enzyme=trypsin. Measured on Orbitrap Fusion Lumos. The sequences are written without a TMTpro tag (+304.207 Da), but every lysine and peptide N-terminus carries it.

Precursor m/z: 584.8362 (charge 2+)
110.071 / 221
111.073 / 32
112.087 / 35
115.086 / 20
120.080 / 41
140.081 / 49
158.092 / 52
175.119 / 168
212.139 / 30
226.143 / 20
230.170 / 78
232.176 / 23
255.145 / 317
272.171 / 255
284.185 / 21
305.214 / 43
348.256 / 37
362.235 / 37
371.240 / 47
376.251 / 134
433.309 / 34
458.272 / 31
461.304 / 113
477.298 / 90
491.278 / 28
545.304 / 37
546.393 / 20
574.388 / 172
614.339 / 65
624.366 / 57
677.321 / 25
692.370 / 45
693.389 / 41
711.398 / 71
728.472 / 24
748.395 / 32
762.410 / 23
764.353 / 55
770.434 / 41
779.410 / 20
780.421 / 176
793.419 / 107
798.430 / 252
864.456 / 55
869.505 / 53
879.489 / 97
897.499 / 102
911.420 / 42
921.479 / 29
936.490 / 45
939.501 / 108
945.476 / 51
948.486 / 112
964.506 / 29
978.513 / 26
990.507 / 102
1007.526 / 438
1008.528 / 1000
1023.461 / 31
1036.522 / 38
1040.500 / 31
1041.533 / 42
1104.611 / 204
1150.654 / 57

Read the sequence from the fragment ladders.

A neutral mass of 1167.658 Da follows from the precursor at m/z 584.8362 with charge 2+.

y ladder, read from the C-terminal end, beginning with water plus a proton (19.018):
y1 175.119: +156.101 = R
y2 272.171: +97.052 = P
y3 371.240: +99.069 = V
y4 458.272: +87.032 = S
y5 545.304: +87.032 = S
y6 692.370: +147.066 = F
y7 793.419: +101.049 = T
From the last y ion up to MH+: 375.25 = A with the terminal +304.21

We read the b series from the N-terminus, starting from a proton (1.007):
b1 376.251: +375.244 = A with the terminal +304.21
b2 477.298: +101.047 = T
b3 624.366: +147.068 = F
b4 711.398: +87.032 = S
b5 798.430: +87.032 = S
b6 897.499: +99.069 = V
Gap between the last b ion and the whole peptide (MH+, less water): 253.16 = a mass that would fit P + R

The peptide in the match is ATFSSVPR, at 1167.657 Da by calculation.

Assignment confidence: confident, 99%
Fragment matches:
ion	m/z
y2-17	255.145
y2	272.171
b5	798.430
b5-18	780.421
y1	175.119
b1	376.251
y7	793.419
b6	897.499
b6-18	879.489
b2	477.298
b4	711.398
b3	624.366
a6	869.505
y1-17	158.092
y3	371.240
y6	692.370
whole tag	305.214
Imm-F	120.080
a5	770.434
b4-18	693.389
a1	348.256
y5	545.304
Imm-R-17	112.087
y4	458.272